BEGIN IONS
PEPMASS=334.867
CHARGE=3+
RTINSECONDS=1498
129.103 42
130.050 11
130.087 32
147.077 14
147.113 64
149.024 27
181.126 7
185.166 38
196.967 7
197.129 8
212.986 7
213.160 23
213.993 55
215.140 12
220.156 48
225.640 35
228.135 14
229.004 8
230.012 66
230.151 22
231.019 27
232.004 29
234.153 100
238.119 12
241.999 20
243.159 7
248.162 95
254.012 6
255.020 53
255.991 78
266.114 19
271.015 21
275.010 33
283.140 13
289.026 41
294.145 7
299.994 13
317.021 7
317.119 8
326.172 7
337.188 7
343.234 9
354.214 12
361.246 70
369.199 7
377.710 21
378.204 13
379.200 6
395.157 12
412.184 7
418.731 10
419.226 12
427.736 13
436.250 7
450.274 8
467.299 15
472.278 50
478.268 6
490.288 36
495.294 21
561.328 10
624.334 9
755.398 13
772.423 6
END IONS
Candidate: LVQTAELTK
Match confidence: high, 99%
Backbone bonds with an ion: 6 of 8
Neutral mass: 1001.579 Da
Assignments: y1-H2O 129.10, y1-NH3 130.09, y1 147.11, y3++ 181.13, a2 185.17, b2 213.16, y2-H2O 230.15, y2 248.16, y3-H2O 343.23, y3 361.25, y8-H2O++ 436.25, y4-H2O 472.28, y4 490.29, b5-H2O 495.29, y5 561.33, b6-H2O 624.33, y7-H2O 772.42

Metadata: The sample derives from Homo sapiens. The digestion used trypsin. Fragmentation mode: HCD.